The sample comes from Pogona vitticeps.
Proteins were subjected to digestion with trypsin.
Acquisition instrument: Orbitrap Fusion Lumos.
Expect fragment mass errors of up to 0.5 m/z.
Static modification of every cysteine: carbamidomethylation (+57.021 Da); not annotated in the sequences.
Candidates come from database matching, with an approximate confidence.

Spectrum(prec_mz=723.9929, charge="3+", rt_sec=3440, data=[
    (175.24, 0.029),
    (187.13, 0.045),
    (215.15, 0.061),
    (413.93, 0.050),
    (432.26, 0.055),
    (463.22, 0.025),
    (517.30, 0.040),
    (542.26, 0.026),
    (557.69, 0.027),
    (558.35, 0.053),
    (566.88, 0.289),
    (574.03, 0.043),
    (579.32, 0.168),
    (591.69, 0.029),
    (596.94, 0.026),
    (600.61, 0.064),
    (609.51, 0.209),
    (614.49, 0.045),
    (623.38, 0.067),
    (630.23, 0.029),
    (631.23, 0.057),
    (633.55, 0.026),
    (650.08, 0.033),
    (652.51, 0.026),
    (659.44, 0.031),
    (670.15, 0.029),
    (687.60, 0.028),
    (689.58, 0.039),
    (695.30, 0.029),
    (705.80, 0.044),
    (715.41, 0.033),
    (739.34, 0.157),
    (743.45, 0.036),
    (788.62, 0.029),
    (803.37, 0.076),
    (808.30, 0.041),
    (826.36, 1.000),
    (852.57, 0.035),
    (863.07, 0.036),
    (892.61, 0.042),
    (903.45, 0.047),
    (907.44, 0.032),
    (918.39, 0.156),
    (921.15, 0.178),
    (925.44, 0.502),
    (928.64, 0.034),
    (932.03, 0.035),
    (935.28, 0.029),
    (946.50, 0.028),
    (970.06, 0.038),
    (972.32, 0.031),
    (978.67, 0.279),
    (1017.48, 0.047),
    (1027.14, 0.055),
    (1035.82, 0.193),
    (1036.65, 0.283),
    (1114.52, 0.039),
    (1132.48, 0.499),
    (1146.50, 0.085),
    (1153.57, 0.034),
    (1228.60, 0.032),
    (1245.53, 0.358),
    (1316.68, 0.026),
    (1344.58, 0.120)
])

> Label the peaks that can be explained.
ion	m/z
y1+ +R	175.24
y3+ +QE	432.26
y4+ +F	579.32
y5+ +C	739.34
y6+ +S	826.36
y7+ +V	925.44
y7++	463.22
y9+ +DL	1153.57
y14++	892.61
y15++ +G	921.15
y16++ +D	978.67
y17++ +D	1035.82
b2+ +VD	215.15
b6+	630.23
b7+ +L	743.45
b8+ +C	903.45
b9+ +N	1017.48
b10+ +D	1132.48
b10++	566.88
b11+ +L	1245.53
b11++	623.38
b12+ +V	1344.58
y6-H2O+	808.30
y7-H2O+	907.44
b10-H2O+	1114.52
a2+	187.13
a7+	715.41

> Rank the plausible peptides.
VDDGSRLCNDLVSCFQER (99%)

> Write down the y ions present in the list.
y1, y3, y4, y5, y6, y7, y9, y14, y15, y16 and y17.

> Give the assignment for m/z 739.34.
The ion observed at m/z 739.34 is y5+. It represents the last 5 residues (CFQER), charge 1+.